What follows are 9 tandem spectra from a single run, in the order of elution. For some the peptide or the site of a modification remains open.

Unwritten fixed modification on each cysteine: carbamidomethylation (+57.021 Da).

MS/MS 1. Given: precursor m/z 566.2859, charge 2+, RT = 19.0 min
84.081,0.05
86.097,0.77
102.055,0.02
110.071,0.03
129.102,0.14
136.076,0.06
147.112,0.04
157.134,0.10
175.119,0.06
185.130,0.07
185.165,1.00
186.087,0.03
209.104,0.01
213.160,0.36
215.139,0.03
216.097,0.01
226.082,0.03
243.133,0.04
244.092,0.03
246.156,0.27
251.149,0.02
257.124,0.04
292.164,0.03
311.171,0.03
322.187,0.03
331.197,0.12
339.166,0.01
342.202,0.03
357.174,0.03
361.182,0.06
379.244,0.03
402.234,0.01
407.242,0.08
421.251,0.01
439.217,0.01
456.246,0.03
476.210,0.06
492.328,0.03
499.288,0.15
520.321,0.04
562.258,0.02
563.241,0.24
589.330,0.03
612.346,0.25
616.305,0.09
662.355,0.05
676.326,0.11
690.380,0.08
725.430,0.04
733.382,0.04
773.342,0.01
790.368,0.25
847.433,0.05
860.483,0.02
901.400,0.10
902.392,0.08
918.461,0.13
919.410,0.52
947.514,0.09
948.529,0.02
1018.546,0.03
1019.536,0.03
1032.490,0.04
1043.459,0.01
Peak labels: none
Best candidate: no confident match
Several fragments fit a peptide of similar m/z: LVANAYPAPSK, charge 2, m/z 565.81; its peaks: y_1+ 147.112, b_2+ 213.160, y_3+ 331.197, y_4+ 402.234, y_5+ 499.288, y_6+ 662.355, y_8+ 847.433

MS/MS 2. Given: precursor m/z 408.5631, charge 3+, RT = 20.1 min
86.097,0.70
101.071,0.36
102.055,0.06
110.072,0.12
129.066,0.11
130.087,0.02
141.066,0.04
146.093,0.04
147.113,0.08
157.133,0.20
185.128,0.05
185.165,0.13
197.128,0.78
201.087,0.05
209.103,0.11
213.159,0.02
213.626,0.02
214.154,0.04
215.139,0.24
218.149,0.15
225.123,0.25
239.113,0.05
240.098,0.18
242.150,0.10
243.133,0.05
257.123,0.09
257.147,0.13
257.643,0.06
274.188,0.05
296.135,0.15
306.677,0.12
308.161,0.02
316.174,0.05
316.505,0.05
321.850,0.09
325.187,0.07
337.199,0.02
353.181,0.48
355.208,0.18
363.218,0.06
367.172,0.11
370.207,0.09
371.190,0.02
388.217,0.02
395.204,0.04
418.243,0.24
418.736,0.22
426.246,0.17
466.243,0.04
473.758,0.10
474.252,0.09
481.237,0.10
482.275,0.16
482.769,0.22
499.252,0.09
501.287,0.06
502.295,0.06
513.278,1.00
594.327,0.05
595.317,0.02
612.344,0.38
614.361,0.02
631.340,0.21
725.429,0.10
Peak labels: none
Best candidate: no peptide assigned

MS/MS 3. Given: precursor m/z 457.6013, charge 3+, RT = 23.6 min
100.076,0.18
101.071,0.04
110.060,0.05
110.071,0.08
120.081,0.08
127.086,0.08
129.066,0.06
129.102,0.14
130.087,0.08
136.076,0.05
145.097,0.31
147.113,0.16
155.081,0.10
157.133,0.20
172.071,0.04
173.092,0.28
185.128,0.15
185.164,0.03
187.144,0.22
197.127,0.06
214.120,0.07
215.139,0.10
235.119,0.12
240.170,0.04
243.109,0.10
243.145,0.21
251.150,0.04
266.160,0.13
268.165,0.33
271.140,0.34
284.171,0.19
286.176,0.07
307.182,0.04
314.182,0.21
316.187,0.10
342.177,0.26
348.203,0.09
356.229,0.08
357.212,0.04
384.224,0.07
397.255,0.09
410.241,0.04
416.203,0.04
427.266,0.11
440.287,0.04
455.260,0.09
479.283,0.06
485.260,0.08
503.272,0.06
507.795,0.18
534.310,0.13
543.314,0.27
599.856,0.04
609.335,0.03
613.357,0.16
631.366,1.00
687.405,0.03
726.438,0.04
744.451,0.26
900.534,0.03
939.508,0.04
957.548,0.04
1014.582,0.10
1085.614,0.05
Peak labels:
101.071  immonium Q
129.102  y_1-H2O+
130.087  y_1-NH3+
147.113  y_1+
157.133  a_2+
185.128  b_2+
268.165  b_3-H2O+
286.176  b_3+
543.314  y_9++
1085.614  y_9+
Best candidate: AITNVRNKAQQK (0.30) / something else (0.70)

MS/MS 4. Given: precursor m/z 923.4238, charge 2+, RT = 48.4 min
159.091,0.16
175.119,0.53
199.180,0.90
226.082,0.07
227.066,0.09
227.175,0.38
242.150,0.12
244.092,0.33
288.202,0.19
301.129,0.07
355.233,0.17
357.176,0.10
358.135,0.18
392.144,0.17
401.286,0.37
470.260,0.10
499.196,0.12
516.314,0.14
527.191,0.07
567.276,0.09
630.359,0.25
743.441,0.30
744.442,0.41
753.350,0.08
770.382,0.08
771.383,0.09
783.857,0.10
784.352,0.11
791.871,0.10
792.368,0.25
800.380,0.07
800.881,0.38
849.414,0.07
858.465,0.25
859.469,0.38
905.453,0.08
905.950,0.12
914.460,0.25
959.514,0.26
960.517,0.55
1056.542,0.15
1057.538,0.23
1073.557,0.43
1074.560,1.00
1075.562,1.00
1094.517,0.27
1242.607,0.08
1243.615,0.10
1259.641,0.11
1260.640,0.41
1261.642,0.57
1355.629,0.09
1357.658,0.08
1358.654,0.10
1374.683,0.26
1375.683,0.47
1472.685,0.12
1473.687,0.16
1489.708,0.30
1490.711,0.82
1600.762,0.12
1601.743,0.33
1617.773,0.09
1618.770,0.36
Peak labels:
392.144  b_3+
1094.517  y_9+
1355.629  y_11+
Best candidate: FEDVNFPDYVMNEVK (0.50) / something else (0.50)

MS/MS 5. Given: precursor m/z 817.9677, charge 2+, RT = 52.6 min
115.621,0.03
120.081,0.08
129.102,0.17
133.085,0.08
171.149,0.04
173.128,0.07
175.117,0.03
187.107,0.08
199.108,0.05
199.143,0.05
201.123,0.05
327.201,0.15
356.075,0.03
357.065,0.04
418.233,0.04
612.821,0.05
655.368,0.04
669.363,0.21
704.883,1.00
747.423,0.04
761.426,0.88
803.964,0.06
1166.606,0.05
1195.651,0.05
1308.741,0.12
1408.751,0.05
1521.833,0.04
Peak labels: none
Best candidate: none found

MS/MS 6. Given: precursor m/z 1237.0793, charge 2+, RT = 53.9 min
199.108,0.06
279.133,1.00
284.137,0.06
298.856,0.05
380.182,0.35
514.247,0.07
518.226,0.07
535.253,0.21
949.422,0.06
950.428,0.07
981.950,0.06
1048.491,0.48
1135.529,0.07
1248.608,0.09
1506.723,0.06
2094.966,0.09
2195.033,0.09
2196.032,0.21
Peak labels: none
Best candidate: unknown

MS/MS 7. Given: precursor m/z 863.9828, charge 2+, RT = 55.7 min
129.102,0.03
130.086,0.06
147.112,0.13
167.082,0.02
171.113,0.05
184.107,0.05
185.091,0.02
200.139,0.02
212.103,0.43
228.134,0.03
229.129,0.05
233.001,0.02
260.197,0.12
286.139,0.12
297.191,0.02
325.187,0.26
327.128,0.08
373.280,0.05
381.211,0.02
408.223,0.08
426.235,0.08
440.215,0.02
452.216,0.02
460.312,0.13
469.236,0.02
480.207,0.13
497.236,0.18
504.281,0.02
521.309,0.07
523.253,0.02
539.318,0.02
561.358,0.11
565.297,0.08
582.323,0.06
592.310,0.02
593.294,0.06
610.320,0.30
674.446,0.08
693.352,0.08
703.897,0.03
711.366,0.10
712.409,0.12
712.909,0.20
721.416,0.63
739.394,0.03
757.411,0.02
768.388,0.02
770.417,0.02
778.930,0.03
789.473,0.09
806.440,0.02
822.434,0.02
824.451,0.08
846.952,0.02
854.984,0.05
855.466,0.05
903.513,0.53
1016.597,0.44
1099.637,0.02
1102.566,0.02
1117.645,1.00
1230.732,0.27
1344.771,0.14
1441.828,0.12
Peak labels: none
Best candidate: no peptide assigned

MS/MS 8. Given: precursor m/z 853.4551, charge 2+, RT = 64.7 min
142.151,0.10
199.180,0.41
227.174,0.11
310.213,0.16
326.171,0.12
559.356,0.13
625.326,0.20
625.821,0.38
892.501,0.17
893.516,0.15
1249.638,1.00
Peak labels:
199.180  a_2+
227.174  b_2+
310.213  b_3-H2O+
559.356  y_5+
625.326  y_10++
892.501  y_7+
1249.638  y_10+
Best candidate: LLTEPMEFWTGLLR (0.90)
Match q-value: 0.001

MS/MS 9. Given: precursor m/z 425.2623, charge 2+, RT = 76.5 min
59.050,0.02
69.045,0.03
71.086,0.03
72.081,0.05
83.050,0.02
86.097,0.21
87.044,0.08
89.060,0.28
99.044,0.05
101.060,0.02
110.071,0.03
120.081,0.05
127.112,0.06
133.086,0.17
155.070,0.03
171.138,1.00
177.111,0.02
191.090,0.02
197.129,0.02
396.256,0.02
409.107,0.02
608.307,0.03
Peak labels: none
Best candidate: not identified

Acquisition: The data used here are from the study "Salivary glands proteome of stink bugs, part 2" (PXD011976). This sample is of Nezara viridula origin. Salivary glands from four mature females dissected, crushed and sonicated in extraction buffer; reduced, alkylated, cleaned up with a 2D Clean-Up Kit, digested in solution with trypsin; LC-MS/MS on Q Exactive Plus, positive ion mode. The sample: material: salivary glands; sex and stage: mature female; extract: soluble protein extract, trypsin digest. Enzyme used for proteolysis: trypsin. The instrument in this experiment was Q Exactive Plus.